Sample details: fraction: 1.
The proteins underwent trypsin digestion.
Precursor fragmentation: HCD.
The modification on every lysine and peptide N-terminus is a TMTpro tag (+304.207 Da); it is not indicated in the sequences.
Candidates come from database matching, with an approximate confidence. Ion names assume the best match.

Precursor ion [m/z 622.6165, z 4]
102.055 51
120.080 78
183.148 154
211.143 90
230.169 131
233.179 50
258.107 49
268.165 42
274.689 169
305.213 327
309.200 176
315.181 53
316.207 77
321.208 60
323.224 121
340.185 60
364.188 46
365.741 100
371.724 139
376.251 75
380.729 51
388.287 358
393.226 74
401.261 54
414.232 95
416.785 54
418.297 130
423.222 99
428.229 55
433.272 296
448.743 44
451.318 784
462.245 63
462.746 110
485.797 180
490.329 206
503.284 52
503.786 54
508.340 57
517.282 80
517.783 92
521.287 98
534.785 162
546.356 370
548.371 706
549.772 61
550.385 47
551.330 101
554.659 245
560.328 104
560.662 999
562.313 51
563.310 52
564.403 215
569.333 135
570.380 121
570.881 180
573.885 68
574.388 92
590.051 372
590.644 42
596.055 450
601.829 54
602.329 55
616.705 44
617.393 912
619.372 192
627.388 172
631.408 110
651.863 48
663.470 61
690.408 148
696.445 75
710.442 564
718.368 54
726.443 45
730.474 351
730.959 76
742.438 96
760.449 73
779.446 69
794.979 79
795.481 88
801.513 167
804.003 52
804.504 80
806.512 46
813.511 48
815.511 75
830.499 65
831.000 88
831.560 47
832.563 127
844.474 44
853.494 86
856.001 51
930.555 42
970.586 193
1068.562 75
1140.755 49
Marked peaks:
451.318: y1 +K
548.371: y2 +P
274.689: y2^2
1068.562: y6
534.785: y6^2
779.446: y8^2 +GK
433.272: b1 +Q
546.356: b2 +L
617.393: b3 +A
730.474: b4 +L
801.513: b5 +A
930.555: b6 +E
710.442: b8^2 +GK
815.511: b10^2 +PI
631.408: y3-98
316.207: y3-98^2
760.449: y4-98
380.729: y4-98^2
970.586: y6-98
485.797: y6-98^2
794.979: y9-98^2
830.499: y10-98^2
806.512: b10-18^2
258.107: int AEG
340.185: int PIE
619.372: int EGK
690.408: int AEGK
102.055: imm. E
305.213: tag ion
795.481: y9-98^2 isotope
831.000: y10-98^2 isotope
Proposed peptide: QLALAEGKPIET(ph)PK - 0.99
Mods: phosphorylation on T12
Elemental formula: C91[13C]21H191N20[15N]6O33P
Intensity explained: 46%
Observed mass: 2486.437 Da
Order not fixed by the main ion series: G7-K8, P9-I10, E11-T12